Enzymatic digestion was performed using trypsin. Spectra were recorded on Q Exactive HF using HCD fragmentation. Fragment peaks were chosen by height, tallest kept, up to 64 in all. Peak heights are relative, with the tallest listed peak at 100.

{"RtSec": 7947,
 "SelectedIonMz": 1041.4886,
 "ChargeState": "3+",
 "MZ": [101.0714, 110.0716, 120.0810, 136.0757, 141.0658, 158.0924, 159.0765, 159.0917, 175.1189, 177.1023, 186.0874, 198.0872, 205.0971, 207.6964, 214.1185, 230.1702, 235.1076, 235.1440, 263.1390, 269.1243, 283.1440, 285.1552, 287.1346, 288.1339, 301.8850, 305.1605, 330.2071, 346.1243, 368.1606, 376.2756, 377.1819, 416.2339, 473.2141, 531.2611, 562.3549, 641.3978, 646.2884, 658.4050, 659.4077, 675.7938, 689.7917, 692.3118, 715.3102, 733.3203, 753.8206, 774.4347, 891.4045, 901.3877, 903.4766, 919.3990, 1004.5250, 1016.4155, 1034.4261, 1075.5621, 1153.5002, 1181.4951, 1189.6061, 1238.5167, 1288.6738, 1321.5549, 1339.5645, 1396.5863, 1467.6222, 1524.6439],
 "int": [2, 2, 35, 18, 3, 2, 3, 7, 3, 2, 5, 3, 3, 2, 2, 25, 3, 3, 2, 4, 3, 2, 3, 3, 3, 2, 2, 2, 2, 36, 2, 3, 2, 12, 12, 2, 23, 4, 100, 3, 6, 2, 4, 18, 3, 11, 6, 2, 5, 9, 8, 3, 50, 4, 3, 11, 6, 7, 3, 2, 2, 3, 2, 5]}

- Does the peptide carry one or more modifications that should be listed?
  Yes, namely a TMT 6/10/11-plex tag on the N-terminus and a TMT 6/10/11-plex tag on K24.

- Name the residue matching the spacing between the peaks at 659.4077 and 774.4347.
  The distance between the peaks is 115.0270, which fits the residue mass of aspartate (D), 115.0269.

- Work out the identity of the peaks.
    376.28 y1
  562.35 y2
  659.41 y3
  330.21 y3^2+
  774.43 y4
  903.48 y5
  1004.53 y6
  1075.56 y7
  1189.61 y8
  1288.67 y9
  416.23 b2
  531.26 b3
  646.29 b4
  733.32 b5
  919.40 b6
  1034.43 b7
  1181.50 b8
  1238.52 b9
  1339.56 b10
  1396.59 b11
  1467.62 b12
  1524.64 b13
  641.40 y3-H2O
  715.31 b5-H2O
  901.39 b6-H2O
  1016.42 b7-H2O
  1321.55 b10-H2O
  891.40 a6
  1153.50 a8
  141.07 internal GT-H2O
  158.09 internal NA-CO
  159.08 internal GT
  177.10 internal FG-CO
  186.09 internal NA
  205.10 internal FG
  214.12 internal VN
  235.14 internal YV-CO
  263.14 internal YV
  269.12 internal NAT-H2O
  285.16 internal VNA
  287.13 internal NAT
  346.12 internal TED
  368.16 internal GFY
  377.18 internal YVN
  120.08 Imm-F
  136.08 Imm-Y
  159.09 Imm-W
  230.17 intact tag

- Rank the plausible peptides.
  [TMT6plex]-GEDDSWDFGTGAGFYVNATEDPWK[TMT6plex] [almost certain]

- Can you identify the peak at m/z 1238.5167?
  m/z 1238.5167 is labelled b9, which refers to the first 9 residues (GEDDSWDFG), charge 1+.

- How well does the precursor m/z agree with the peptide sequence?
  m/z (calc) = 1041.4855; error = +3.0 ppm.